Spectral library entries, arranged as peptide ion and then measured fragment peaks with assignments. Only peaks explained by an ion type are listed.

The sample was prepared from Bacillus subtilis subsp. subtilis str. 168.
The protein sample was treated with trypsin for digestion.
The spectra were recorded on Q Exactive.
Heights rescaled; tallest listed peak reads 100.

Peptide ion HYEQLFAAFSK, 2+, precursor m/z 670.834
101.072 5 Imm-Q
102.056 3 Imm-E
110.072 73 Imm-H
120.081 100 Imm-F
129.102 40 y1-H2O
130.087 17 y1-NH3
136.076 6 Imm-Y
147.113 28 y1
216.135 9 y2-H2O
234.145 29 y2
273.135 41 a2
301.129 38 b2
381.215 14 y3
409.695 5 b6 2+
412.161 10 b3-H2O
421.171 3 int. YEQ
430.178 6 b3
445.211 3 b7 2+
452.251 11 y4
523.292 9 y5
558.235 5 b4
818.383 5 b6
889.417 11 b7
960.459 13 b8
1040.543 15 y9
1107.530 4 b9
1203.601 12 y10
P(correct): 99%

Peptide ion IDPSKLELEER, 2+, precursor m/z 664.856
157.098 3 int. PS-CO
175.119 12 y1
185.092 12 int. PS
201.123 13 a2
216.135 9 int. SK
229.119 11 b2
304.162 15 y2
313.186 13 int. PSK
426.273 5 int. PSKL
458.758 6 y7 2+
502.274 6 y8 2+
541.795 4 y9-H2O 2+
546.285 10 y4
608.318 7 y10 2+
675.332 19 y5
788.412 38 y6
916.507 8 y7
1003.544 16 y8
1100.595 100 y9
P(correct): 99%

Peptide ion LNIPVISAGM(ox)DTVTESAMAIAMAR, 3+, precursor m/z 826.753
102.056 2 Imm-E
104.053 6 Imm-M
169.134 6 int. PV-CO
175.119 8 y1
197.129 13 int. PV
200.140 4 a2
211.109 6 b2-NH3
228.135 100 b2
246.156 6 y2
310.213 11 int. IPV
341.219 17 b3
377.198 9 y3
448.232 11 y4
537.341 9 b5
561.317 9 y5
632.354 6 y6
633.394 2 b6-NH3
650.424 9 b6
763.394 9 y7
834.434 6 y8
921.458 10 y9
P(correct): 99%

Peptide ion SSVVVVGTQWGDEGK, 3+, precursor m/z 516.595
101.071 35 Imm-Q
102.055 14 Imm-E
129.102 41 y1-H2O
130.086 13 y1-NH3
147.077 39 a2
147.113 21 y1
157.061 4 b2-H2O
159.092 100 Imm-W
175.072 34 b2
187.107 12 y2-NH3
204.135 41 y2
256.129 71 b3-H2O
274.140 37 b3
315.165 20 y3-H2O
333.180 51 y3
337.642 16 y6-NH3 2+
345.216 11 a4
355.197 9 b4-H2O
373.209 50 b4
448.205 12 y4
454.266 13 b5-H2O
472.277 18 b5
487.214 5 y5-H2O
488.177 6 int. WGDE
505.225 89 y5
691.307 97 y6
959.417 15 y9-H2O
977.432 33 y9
1076.500 6 y10
P(correct): 99%